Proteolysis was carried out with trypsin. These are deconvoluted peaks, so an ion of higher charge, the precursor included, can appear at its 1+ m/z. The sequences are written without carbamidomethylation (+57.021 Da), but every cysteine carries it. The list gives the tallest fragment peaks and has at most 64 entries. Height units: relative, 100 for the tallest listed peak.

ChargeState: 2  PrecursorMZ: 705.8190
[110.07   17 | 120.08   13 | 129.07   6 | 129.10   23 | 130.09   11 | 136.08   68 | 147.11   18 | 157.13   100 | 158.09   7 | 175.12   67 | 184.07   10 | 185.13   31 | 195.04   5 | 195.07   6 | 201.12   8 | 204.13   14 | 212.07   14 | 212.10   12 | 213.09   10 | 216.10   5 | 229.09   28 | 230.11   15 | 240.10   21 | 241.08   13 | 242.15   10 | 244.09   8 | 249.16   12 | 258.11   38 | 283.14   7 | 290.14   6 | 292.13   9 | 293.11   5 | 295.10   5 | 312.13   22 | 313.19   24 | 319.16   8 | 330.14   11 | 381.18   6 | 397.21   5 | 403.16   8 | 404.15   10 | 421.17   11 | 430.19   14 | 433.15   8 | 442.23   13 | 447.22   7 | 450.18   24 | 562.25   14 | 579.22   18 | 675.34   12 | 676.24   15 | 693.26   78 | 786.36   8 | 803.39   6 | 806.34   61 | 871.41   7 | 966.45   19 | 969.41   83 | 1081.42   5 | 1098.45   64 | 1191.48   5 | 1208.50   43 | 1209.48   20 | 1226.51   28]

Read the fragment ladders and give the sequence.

With a charge of 2+, the precursor at m/z 705.8190 amounts to 1409.623 Da as a neutral molecule.

y series, read from the C-terminus, beginning at water plus a proton (19.018):
y1 175.12: +156.10 = R
y2 290.14: +115.02 = D
y3 450.18: +160.04 = C(+57.02)
y4 579.22: +129.04 = E
y5 693.26: +114.04 = N
y6 806.34: +113.08 = L/I
y7 969.41: +163.07 = Y
y8 1098.45: +129.04 = E
y9 1226.51: +128.06 = Q
From the last y ion to the whole peptide (MH+): 184.12 = a gap (could be A + L/I, in either order)

b series, read from the N-terminus, beginning at a proton (1.007):
b2 185.13: +184.12 = a gap (could be A + L/I, in either order)
b3 313.19: +128.06 = Q
b4 442.23: +129.04 = E

Reading, N- to C-terminus: [184.12]QEYLNECDR (unresolved stretches are given as masses). Mass does not tell L from I, so L stands for either.

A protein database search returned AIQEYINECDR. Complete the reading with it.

The gap of 184.12 is AI, calculated 184.121.
The whole peptide comes to 1409.625 Da, against 1409.623 measured.

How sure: 99%
Annotation:
157.13 a2
969.41 y7
693.26 y5
136.08 Imm-Y
175.12 y1
1098.45 y8
806.34 y6
1208.50 y9-H2O
258.11 QE internal
185.13 b2
1226.51 y9
313.19 b3
450.18 y3
240.10 QE-H2O internal
1209.48 y9-NH3
579.22 y4
676.24 y5-NH3
230.11 QE-CO internal
442.23 b4
421.17 QEY internal
242.15 IQ internal
403.16 QEY-H2O internal
244.09 NE internal
433.15 y3-NH3
158.09 y1-NH3
290.14 y2
293.11 EY internal
1081.42 y8-NH3
216.10 NE-CO internal